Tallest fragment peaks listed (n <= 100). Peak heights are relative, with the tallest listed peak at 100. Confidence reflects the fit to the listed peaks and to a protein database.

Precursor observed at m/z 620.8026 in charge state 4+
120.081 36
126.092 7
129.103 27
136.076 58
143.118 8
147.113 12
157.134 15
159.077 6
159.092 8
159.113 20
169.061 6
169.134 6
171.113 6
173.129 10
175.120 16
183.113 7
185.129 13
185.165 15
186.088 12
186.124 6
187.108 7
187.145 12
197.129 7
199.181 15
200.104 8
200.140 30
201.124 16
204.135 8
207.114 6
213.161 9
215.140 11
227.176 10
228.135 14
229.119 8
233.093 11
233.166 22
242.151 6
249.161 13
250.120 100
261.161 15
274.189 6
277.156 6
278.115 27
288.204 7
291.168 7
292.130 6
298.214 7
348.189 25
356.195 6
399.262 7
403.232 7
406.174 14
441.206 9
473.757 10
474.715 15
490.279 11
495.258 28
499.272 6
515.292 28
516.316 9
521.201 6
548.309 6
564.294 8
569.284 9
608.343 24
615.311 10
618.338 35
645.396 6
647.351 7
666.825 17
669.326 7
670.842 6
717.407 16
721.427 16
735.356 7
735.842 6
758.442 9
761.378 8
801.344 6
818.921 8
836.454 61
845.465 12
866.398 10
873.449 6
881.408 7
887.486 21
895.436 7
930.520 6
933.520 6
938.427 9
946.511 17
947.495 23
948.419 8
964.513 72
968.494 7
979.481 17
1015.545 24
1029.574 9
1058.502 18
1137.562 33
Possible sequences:
- ATKPFHYQDPFPLGPDTTEYR (prob. 90%)
PTMs: none
Calculated monoisotopic mass: 2479.1808 Da
Precursor error: +0.2 ppm
Share of listed intensity explained: 11%
Bond coverage: 5 of 20
Peaks accounted for: 120.081 (F immonium), 136.076 (Y immonium), 175.120 (y1+), 441.206 (y7++), 666.825 (b11++), 669.326 (y5+), 881.408 (y7+), 938.427 (y8+)

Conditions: The sample: organism: mouse cecal microbiota; treatment: 100% U-13C glucose labelling; medium: deoxygenated M9 medium with 0.3 g/L sodium thioglycolate; setting: anaerobic incubation. Cleaved with trypsin. MS2 spectra: HCD, acquired on Orbitrap Fusion Lumos.